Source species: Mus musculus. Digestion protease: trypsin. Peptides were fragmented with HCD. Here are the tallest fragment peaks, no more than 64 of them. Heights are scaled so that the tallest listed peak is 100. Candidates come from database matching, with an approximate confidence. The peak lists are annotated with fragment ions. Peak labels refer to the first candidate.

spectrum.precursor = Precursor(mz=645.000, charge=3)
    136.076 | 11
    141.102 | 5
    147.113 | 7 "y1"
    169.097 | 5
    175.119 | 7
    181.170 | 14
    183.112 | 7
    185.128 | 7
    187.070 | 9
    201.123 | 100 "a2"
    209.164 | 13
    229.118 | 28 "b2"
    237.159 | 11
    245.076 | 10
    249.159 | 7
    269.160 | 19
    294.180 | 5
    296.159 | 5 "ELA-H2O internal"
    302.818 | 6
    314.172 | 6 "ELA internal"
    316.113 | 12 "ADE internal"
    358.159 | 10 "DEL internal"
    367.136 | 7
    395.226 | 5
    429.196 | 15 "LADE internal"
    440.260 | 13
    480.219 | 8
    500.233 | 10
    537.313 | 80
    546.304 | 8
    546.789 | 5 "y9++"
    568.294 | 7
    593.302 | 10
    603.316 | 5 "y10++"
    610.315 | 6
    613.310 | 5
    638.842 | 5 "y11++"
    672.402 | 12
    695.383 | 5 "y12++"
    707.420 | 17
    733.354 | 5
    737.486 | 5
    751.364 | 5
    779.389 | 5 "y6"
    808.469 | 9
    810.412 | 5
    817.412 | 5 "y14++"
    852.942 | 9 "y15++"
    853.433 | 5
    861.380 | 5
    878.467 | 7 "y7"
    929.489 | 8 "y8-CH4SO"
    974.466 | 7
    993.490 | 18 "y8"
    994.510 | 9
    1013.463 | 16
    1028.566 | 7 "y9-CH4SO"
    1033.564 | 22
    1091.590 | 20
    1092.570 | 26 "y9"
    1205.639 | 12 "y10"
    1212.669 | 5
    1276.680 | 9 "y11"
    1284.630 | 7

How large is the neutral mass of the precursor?
1931.978 Da, the result of (m/z minus 1.00728) times 3.

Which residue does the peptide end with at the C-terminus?
It is lysine (K).

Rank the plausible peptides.
DLADELALVDVM[Oxidation]EDKLK, 99%
Apparently also in the isolation window: DNHLLGTFDLTGIPPAPR (3+, m/z 645.35): y1 175.119, b3 367.136, y4 440.260, b4 480.219, y5 537.313, b5 593.302, y7 707.420, y8 808.469, b9 1013.463